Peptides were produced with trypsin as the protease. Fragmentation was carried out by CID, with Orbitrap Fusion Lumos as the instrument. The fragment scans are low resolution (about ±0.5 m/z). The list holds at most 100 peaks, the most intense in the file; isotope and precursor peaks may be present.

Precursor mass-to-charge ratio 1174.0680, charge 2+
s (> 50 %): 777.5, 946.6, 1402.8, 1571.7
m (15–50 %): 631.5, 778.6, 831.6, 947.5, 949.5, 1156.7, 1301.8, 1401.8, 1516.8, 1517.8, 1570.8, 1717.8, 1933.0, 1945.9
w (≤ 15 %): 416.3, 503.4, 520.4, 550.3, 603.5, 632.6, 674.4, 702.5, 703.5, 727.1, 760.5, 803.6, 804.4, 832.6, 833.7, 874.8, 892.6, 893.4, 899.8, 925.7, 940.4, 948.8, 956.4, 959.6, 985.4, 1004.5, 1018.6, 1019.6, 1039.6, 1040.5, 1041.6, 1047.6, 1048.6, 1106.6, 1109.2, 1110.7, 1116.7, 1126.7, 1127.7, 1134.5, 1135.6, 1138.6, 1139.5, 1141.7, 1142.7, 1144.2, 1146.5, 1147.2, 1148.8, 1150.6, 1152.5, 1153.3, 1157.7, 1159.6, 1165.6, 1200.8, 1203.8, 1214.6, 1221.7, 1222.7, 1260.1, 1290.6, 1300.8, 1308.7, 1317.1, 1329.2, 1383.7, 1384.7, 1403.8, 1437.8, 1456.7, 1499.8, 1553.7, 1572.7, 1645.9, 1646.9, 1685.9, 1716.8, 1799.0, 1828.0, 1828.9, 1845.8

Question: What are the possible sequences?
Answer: [+229.1629]-VSSQAEDTSSSFDNLFIDR (very strong, 99%)

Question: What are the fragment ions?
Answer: 550.3 y4; 777.5 y6 +NL; 892.6 y7 +D; 1039.6 y8 +F; 1126.7 y9 +S; 1300.8 y11 +SS; 1401.8 y12 +T; 1516.8 y13 +D; 1645.9 y14 +E; 1716.8 y15 +A; 416.3 b2 +[+229.1629]-VS; 503.4 b3 +S; 631.5 b4 +Q; 702.5 b5 +A; 831.6 b6 +E; 946.6 b7 +D; 1047.6 b8 +T; 1134.5 b9 +S; 1221.7 b10 +S; 1308.7 b11 +S; 1570.8 b13 +FD; 760.5 y6-NH3; 1383.7 y12-H2O; 1384.7 y12-NH3; 1499.8 y13-NH3; 1828.0 y16-NH3; 1116.7 b9-H2O; 1203.8 b10-H2O; 1437.8 b12-H2O; 1553.7 b13-NH3; 603.5 a4; 674.4 a5; 803.6 a6; 1106.6 a9; 632.6 b4 iso1; 703.5 b5 iso1; 832.6 b6 iso1; 947.5 b7 iso1; 1048.6 b8 iso1; 1222.7 b10 iso1; 1646.9 y14 iso1; 1828.9 y16-NH3 iso1

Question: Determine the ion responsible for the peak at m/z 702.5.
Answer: The peak at m/z 702.5 comes from b5, that is, the first 5 residues (VSSQA), charge 1+.

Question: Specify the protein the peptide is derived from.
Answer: DNA-directed RNA polymerase II subunit GRINL1A (POLR2M, P0CAP2), residues 177 to 195.